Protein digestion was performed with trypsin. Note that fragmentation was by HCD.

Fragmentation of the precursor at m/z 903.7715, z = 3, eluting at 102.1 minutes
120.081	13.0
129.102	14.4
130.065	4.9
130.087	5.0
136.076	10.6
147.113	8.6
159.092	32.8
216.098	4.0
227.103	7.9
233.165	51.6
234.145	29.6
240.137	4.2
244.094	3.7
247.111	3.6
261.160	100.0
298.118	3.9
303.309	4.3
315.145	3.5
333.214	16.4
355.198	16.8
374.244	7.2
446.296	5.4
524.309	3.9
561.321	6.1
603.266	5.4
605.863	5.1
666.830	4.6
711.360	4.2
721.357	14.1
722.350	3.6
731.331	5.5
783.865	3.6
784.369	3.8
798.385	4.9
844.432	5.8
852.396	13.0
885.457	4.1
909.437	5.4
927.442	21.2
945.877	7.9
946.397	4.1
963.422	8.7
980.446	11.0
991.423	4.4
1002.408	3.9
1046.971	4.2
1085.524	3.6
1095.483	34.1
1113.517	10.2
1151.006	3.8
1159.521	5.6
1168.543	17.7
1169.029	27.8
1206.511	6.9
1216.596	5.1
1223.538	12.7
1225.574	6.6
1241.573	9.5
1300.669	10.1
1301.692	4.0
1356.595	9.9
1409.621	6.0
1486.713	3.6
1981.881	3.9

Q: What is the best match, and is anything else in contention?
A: IFIPEKPATSSEWQDQMC[+57.0215]DIVSK, probability 99%

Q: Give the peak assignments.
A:
120.081,imm. F
129.102,y1-H2O
130.087,y1-NH3
147.113,y1
159.092,imm. W
216.098,QD-CO internal
227.103,PE internal
233.165,a2
234.145,y2
244.094,QD internal
261.160,b2
315.145,WQ internal
333.214,y3
355.198,PEK internal
374.244,b3
446.296,y4
561.321,y5
603.266,y10-H2O^2+
721.357,y6
852.396,y7
963.422,y8-NH3
980.446,y8
1046.971,y18-NH3^2+
1095.483,y9
1159.521,y20-H2O^2+
1168.543,y20^2+
1206.511,y10-NH3
1223.538,y10
1300.669,b12
1409.621,y11
1981.881,y17

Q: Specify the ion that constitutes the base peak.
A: The ion observed at m/z 261.160 is b2. It represents the first 2 residues (IF), charge 1+.